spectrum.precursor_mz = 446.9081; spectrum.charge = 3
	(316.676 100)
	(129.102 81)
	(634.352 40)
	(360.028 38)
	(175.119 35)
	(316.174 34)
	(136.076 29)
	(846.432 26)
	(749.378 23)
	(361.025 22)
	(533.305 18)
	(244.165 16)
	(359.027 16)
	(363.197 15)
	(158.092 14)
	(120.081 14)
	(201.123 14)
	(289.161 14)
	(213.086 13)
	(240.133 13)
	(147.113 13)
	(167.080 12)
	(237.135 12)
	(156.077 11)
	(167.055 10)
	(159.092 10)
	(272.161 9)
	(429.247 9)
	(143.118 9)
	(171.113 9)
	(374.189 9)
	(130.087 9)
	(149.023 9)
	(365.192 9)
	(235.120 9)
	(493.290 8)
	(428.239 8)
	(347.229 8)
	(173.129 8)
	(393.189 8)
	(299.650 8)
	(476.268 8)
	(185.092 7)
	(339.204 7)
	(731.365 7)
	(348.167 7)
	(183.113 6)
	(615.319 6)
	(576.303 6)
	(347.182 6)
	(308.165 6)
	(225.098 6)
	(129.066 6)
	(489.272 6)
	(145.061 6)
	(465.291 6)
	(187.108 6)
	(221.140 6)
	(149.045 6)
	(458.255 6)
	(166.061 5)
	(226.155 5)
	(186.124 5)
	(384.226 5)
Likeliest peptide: KQVHPDTGISTR - 0.99
Mods: none | Precursor mass error: -2.0 ppm | Share of listed intensity explained: 27% | Backbone bonds with an ion: 6 of 11 | Stretches of unproven order: K1-H4, G8-I9, S10-T11
Peak assignments:
634.352,y6+
175.119,y1+
846.432,y8+
749.378,y7+
533.305,y5+
363.197,y3+
158.092,y1-NH3+
120.081,b2-H2O++
240.133,b2-NH3+
272.161,int. TGI
365.192,int. QVH
493.290,b4+
339.204,b3-NH3+
731.365,y7-H2O+
465.291,a4+

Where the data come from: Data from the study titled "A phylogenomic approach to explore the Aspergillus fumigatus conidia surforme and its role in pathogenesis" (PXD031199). Digest: trypsin. The mass spectrometer used for acquisition was Q Exactive HF.